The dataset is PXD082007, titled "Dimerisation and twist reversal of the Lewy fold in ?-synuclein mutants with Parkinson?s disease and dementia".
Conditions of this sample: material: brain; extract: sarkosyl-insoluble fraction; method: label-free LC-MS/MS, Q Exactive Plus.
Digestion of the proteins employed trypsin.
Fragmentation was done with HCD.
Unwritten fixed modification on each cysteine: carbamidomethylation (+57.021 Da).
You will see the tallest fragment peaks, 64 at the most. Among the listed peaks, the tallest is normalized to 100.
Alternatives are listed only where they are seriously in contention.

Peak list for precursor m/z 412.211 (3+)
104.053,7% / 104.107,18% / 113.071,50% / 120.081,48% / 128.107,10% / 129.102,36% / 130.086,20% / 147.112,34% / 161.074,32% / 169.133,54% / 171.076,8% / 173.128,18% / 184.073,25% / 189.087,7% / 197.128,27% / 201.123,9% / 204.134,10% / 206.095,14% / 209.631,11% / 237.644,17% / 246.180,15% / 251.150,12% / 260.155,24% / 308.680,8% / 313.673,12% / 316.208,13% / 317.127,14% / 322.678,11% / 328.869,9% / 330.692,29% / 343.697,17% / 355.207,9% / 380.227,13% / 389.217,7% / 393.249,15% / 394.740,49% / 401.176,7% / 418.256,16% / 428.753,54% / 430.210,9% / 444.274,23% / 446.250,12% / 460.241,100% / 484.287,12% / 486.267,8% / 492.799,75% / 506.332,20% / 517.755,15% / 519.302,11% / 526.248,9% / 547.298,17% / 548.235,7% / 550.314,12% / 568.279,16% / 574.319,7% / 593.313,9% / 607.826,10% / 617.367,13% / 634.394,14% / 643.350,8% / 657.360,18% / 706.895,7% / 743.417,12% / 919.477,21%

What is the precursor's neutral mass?
1233.611 Da; that is (m/z − 1.00728) times 3.

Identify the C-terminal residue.
K (lysine).

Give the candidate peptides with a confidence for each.
VTDPERFWGK (high)

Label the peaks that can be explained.
y7++ = 460.241, immonium F = 120.081, y1-H2O = 129.102, y1 = 147.112, y7 = 919.477, y1-NH3 = 130.086, a2 = 173.128, y9++ = 568.279, y8++ = 517.755, y2 = 204.134, b2 = 201.123

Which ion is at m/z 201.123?
m/z 201.123 is labelled b2, which refers to the first 2 residues (VT), charge 1+.

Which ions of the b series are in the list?
b2.

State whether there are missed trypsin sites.
After R6; 1 in total.

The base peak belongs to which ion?
The peak at m/z 460.241 is assigned to y7++, which represents the last 7 residues (PERFWGK), charge 2+.